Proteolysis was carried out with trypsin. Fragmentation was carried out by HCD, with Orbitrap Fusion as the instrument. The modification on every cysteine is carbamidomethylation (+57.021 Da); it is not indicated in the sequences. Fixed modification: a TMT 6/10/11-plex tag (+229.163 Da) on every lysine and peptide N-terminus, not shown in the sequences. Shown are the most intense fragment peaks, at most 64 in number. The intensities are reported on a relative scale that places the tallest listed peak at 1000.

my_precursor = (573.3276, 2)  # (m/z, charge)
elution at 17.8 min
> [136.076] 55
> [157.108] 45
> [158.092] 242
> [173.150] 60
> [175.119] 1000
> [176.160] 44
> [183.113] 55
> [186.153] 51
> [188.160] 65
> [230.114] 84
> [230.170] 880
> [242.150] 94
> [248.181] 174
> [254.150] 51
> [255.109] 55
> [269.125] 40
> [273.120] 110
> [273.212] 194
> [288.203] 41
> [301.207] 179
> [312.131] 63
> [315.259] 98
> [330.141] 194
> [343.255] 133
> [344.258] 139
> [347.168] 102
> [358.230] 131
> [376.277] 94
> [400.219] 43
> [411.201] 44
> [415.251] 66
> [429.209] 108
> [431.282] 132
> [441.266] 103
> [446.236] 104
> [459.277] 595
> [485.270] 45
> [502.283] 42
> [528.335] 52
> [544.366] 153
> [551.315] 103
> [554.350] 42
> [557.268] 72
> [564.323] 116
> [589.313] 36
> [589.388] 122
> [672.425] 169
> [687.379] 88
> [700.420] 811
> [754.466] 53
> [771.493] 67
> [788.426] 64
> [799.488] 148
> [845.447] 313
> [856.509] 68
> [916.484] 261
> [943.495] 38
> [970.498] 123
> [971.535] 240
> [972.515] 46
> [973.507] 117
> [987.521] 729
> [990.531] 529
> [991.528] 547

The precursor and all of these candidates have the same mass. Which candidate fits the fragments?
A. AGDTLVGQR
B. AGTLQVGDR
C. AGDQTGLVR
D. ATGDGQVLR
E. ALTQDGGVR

Selected: B, AGTLQVGDR.

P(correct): 99%
Annotation:
y1	175.119
y3	347.168
y4	446.236
y6	687.379
y7	788.426
y8	845.447
b1	301.207
b2	358.230
b3	459.277
b5	700.420
b6	799.488
b7	856.509
b8	971.535
y1-18	157.108
y1-17	158.092
y2-17	273.120
y3-17	330.141
y4-17	429.209
y5-17	557.268
b3-18	441.266
b4-18	554.350
a1	273.212
a3	431.282
a5	672.425
a6	771.493
prec-18^2+	564.323
internal LQ	242.150
internal GTLQ	400.219
intact tag	230.170